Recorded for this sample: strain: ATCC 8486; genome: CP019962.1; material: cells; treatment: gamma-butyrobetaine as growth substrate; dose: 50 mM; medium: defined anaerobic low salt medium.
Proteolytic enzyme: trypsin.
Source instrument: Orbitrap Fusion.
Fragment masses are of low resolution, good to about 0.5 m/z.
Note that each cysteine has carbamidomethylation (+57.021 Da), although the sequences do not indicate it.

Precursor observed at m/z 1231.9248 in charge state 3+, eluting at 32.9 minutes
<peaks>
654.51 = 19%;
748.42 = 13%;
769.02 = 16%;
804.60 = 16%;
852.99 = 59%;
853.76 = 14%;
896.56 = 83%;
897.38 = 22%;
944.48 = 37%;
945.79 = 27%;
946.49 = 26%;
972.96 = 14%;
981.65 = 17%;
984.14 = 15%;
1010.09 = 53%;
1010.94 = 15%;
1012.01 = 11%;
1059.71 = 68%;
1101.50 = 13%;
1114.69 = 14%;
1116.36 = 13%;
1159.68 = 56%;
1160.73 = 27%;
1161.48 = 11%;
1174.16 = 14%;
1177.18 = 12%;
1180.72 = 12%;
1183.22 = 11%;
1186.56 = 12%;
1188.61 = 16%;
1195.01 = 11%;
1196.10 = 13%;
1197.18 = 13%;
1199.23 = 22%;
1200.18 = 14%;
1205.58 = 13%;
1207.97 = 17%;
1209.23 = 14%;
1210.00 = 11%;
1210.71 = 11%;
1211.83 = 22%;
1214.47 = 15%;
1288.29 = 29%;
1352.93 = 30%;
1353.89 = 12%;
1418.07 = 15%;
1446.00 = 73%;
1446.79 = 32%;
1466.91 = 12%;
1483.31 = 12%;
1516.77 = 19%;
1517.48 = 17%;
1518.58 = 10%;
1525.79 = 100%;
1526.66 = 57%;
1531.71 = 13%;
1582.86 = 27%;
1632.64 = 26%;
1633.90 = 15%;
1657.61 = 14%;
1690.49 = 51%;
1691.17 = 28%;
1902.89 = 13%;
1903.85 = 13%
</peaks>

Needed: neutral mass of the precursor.
3692.753 Da, found by subtracting 1.00728 from the m/z and multiplying the difference by 3.

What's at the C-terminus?
Arginine (R).

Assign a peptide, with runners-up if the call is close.
- AGSVDTLCGEEGSISIVGAVSPAGGDFSEPVTENTKR, very high, 99%

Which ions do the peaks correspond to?
654.51	y11++
748.42	y6
769.02	y14++
804.60	y15++ or b8
852.99	y16++
896.56	y17++
944.48	y8
981.65	y19++
1010.09	y20++
1059.71	y21++
1101.50	b11-H2O
1116.36	y22++
1159.68	y23++
1288.29	y26++
1352.93	y27++
1446.00	y29++
1525.79	y30++
1632.64	y32++
1690.49	y33++
1902.89	b20
1903.85	b20 iso1

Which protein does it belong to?
V-type ATP synthase alpha chain (atpA, A0AAC9QWM9), residues 377 to 413.

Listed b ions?
b20.